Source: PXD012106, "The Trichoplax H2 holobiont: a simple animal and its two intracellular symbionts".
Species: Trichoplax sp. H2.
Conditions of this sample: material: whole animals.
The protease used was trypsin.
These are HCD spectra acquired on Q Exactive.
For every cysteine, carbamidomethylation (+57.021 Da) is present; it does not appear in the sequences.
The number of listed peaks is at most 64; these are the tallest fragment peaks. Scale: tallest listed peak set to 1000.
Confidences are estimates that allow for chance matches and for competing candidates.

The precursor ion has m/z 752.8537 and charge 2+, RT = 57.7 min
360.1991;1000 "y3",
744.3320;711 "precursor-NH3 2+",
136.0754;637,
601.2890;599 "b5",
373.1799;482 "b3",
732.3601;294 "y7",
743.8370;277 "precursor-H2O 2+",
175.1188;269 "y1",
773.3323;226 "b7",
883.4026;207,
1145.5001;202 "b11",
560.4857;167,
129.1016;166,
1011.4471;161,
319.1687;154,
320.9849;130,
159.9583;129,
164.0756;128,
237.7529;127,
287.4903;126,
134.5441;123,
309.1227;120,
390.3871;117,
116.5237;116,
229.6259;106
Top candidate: RTDLDGDGVTDNAR [probable, 90%]
Chemical formula: C58H97N21O26
Monoisotopic mass: 1503.6914 Da
Precursor error: +1.0 ppm
Explained intensity: 60%
Backbone bonds with an ion: 5 of 13
Precursor neutral mass: 1503.693 Da